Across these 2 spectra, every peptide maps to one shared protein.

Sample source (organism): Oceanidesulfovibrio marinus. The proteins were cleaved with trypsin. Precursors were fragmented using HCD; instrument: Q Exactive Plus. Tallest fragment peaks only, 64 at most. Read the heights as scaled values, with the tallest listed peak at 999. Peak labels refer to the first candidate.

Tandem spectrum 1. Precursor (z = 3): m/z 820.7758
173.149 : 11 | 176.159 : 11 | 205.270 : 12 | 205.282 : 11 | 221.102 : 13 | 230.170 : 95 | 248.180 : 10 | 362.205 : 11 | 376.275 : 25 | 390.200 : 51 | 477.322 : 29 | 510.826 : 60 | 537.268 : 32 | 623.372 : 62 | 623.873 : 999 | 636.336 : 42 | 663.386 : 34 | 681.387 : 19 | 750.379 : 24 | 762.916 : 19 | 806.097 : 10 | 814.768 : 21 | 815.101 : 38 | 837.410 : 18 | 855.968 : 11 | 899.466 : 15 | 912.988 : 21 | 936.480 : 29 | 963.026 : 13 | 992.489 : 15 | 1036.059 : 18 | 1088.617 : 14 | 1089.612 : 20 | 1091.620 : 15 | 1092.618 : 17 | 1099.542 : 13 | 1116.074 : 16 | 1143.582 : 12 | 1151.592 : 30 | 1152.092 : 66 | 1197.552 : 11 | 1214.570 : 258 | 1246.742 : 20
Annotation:
376.275  y1
477.322  y2
663.386  y4
510.826  y5²⁺
1246.742  y7
623.873  y7²⁺
681.387  y8²⁺
762.916  y9²⁺
855.968  y11²⁺
912.988  y12²⁺
1036.059  y14²⁺
390.200  b1
537.268  b2
636.336  b3
750.379  b4
837.410  b5
936.480  b6
1099.542  b7
1214.570  b8
899.466  b11²⁺
992.489  b13²⁺
1197.552  b8-NH3
362.205  a1
814.768  parent-H2O³⁺
815.101  parent-NH3³⁺
230.170  cleaved tag
Top candidate: [+229.1629]-C[+57.0215]FVNSVYDPEK[+229.1629]GETK[+229.1629]
Conf.: 99%

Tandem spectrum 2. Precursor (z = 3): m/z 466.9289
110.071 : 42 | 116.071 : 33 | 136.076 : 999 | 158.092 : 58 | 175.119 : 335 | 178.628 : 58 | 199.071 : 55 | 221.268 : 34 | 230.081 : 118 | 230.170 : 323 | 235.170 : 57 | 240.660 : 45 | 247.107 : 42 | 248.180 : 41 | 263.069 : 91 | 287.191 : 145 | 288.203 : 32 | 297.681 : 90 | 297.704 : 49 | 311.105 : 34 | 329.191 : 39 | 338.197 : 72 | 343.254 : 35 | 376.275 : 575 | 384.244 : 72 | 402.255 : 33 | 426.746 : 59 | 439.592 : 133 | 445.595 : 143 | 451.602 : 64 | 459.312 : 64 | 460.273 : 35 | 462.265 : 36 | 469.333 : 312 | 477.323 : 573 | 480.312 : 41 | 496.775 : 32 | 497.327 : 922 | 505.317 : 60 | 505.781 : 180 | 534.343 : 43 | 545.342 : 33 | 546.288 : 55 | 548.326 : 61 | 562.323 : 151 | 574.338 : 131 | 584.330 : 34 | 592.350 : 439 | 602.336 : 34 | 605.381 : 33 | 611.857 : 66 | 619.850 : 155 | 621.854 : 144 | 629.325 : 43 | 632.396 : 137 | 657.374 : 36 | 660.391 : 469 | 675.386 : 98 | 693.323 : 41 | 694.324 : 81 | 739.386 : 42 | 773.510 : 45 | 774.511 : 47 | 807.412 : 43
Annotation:
376.275  y1
477.323  y2
592.350  y3
739.386  y4
287.191  b1
384.244  b2
497.327  b3
660.391  b4
459.312  y2-H2O
574.338  y3-H2O
675.386  y4-CH4SO
469.333  a3
632.396  a4
445.595  parent-CH4SO³⁺
263.069  internal-M[+15.9949]D
311.105  internal-YM[+15.9949]
136.076  Imm-Y
230.170  cleaved tag
Top candidate: [+229.1629]-GPIYM[+15.9949]DTK[+229.1629]
Conf.: 99%

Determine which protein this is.
Adenylyl-sulfate reductase subunit alpha (DQK91_00230, A0A6P1ZPA3).

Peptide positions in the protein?
GPIYMDTK (349-356), CFVNSVYDPEKGETK (638-652).

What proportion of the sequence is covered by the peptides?
Of the 664 residues in the protein, the peptides cover 23, or 3%.